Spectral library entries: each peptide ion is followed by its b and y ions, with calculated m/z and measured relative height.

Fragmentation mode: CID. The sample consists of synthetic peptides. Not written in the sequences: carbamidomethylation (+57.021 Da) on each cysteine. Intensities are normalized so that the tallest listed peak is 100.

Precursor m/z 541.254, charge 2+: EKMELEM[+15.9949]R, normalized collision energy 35
175.119 3 y1
258.145 14 b2
282.644 1 y4²⁺
316.160 1 b5²⁺
322.154 28 y2
347.165 1 y5²⁺
389.185 16 b3
412.686 4 y6²⁺
451.197 29 y3
454.199 1 b7²⁺
476.733 31 y7²⁺
518.228 8 b4
564.281 35 y4
631.312 3 b5
693.324 46 y5
760.355 20 b6
824.364 100 y6
907.390 2 b7
952.459 1 y7

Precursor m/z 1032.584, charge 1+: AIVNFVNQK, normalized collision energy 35
389.214 75 y3
398.240 8 b4
488.283 51 y4
545.308 55 b5
635.351 57 y5
644.377 37 b6
749.394 100 y6
758.420 24 b7
848.462 88 y7
886.478 58 b8
961.547 3 y8

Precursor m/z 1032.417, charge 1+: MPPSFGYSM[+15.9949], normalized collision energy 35
326.153 3 b3
413.185 2 b4
416.149 3 y3
473.170 4 y4
560.254 24 b5
617.275 17 b6
620.238 25 y5
707.271 3 y6
780.339 91 b7
804.323 100 y7
867.371 52 b8
901.376 59 y8

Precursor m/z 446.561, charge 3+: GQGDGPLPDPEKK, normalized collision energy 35
138.108 1 y2²⁺
147.113 1 y1
186.087 8 b2
243.109 1 b3
251.155 2 y4²⁺
275.208 2 y2
357.195 4 y6²⁺
358.136 1 b4
404.250 1 y3
413.737 1 y7²⁺
415.157 1 b5
462.263 1 y8²⁺
490.774 10 y9²⁺
501.303 1 y4
512.210 1 b6
548.288 4 y10²⁺
576.798 100 y11²⁺
596.286 1 b12²⁺
616.330 1 y5
625.294 1 b7
713.383 1 y6
826.467 1 y7
837.374 1 b9
1063.469 1 b11